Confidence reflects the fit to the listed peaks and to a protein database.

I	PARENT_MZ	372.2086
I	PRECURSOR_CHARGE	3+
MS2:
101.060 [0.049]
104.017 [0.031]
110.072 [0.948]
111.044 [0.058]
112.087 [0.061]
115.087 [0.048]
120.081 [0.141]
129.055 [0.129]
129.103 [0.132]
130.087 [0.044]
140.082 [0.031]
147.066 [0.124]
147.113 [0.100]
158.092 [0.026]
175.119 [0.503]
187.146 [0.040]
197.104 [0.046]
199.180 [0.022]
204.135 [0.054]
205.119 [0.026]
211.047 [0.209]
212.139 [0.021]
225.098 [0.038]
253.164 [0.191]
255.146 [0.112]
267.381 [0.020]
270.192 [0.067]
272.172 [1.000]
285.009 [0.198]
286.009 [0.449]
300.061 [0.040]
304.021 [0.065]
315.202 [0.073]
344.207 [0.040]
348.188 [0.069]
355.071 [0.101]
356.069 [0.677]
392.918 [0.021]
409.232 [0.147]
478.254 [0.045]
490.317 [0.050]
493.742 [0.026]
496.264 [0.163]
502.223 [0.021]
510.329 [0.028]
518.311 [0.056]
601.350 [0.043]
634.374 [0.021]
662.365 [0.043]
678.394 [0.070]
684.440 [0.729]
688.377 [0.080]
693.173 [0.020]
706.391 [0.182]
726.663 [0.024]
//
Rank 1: IRFTTSHPR
Estimated probability: 0.99
Not ruled out: -
PTMs: none | Elemental formula: C49H79N17O13 | Monoisotopic mass: 1113.6043 Da | Error: -0.3 ppm | Cleavages seen: 6 of 8 | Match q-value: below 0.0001 | Protein: tRNA-2-methylthio-N(6)-dimethylallyladenosine synthase (miaB, O31778) | Protein positions: 296-304
Peak assignments:
mz,ion
272.172,y2
110.072,imm H
175.119,y1
253.164,b2-NH3
706.391,b6
496.264,y4
409.232,y3
120.081,imm F
255.146,y2-NH3
688.377,b6-H2O
678.394,a6
270.192,b2
112.087,imm R-NH3
518.311,b4
490.317,a4
197.104,internal-SH-CO
478.254,y4-H2O
601.350,b5-H2O
225.098,internal-SH
205.119,y3++
158.092,y1-NH3

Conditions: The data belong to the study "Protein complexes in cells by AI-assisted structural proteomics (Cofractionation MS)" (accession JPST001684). The biological material was derived from Bacillus subtilis subsp. subtilis str. 168. Conditions of this sample: strain: 168. Protein cleavage by trypsin. Spectrometer: Q Exactive.